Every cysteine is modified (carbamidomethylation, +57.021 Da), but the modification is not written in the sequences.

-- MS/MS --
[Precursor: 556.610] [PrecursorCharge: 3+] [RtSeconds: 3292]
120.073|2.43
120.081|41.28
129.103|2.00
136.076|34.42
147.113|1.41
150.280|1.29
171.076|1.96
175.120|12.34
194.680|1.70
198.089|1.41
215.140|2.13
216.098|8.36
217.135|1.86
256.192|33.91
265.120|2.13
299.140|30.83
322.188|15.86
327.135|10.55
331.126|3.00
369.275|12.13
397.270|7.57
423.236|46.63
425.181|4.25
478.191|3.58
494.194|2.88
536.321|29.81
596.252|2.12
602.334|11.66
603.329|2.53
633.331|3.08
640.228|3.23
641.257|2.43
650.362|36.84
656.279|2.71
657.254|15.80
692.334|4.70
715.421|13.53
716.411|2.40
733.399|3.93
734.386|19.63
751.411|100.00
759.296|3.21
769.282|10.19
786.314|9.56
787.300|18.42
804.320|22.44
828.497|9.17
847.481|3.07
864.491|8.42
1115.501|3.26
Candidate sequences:
  YYTN[Deamidated]NFITNLTFR	55%
  YYTNN[Deamidated]FITNLTFR	45%
From protein: Calcium-activated chloride channel regulator 2 (CLCA2, Q9UQC9)
Position in protein: 548-560
Neutral mass: 1666.808 Da
Fragment ions under the best match: y1 at 175.120; y2 at 322.188; y3 at 423.236; y4 at 536.321; y5 at 650.362; y6 at 751.411; y7 at 864.491; b2 at 327.135; b5 at 657.254; b6 at 804.320; y5-17 at 633.331; y6-18 at 733.399; y6-17 at 734.386; b5-17 at 640.228; b6-18 at 786.314; b6-17 at 787.300; a2 at 299.140; internal TN-18 at 198.089; internal IT at 215.140; internal TN at 216.098; internal YT at 265.120; internal TN[Deamidated]N at 331.126; internal TN[Deamidated]NF at 478.191; imm. F at 120.081; imm. Y at 136.076

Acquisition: Sample origin: Homo sapiens. The digest was prepared with trypsin. Precursor fragmentation: HCD.